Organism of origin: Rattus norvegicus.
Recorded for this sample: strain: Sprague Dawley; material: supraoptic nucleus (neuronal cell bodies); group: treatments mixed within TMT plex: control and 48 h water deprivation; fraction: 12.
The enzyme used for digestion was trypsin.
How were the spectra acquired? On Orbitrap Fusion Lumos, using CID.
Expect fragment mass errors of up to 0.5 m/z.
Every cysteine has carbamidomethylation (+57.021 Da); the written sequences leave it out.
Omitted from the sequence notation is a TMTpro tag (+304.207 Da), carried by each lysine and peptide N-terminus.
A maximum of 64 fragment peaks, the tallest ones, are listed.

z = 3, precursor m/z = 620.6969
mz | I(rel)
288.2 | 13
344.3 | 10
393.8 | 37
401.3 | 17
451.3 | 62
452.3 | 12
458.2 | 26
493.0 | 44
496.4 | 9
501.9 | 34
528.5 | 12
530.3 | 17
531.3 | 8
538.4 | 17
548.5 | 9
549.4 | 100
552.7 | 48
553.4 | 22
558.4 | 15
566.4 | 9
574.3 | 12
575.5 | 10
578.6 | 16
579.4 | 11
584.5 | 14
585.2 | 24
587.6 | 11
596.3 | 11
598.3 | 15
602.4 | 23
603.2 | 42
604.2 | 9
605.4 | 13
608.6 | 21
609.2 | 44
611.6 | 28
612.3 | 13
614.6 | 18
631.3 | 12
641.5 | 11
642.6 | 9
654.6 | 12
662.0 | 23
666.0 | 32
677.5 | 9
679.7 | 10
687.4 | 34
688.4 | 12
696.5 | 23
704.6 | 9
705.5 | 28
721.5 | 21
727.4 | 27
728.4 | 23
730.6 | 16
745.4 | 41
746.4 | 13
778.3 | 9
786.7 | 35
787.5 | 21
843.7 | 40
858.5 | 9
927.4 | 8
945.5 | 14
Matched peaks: y2 = 288.2, y3 = 401.3, y4 = 530.3, y5 = 631.3, y6 = 745.4, y7 = 858.5, y8 = 945.5, y10++ = 587.6, y12++ = 679.7, b3 = 574.3, b4 = 687.4, b7++ = 501.9, b8++ = 558.4, b10++ = 666.0, b11++ = 730.6, b13++ = 843.7, b7-H2O++ = 493.0, b8-H2O++ = 549.4, b12++ or b5 = 786.7, b4 isotope = 688.4, y6 isotope = 746.4
Best hit: TPALVESLNTEILR (99%)
PTMs: only the fixed ones; Theoretical neutral mass: 1859.0689 Da; Error: +0.0 ppm; Matched intensity: 39%; Bond coverage: 11 of 13; Source protein: ATP binding cassette subfamily A member 9 (Abca9, A0A0G2K3S4); Precursor neutral mass: 1859.069 Da; Order taken from the database: T1-P2, V5-E6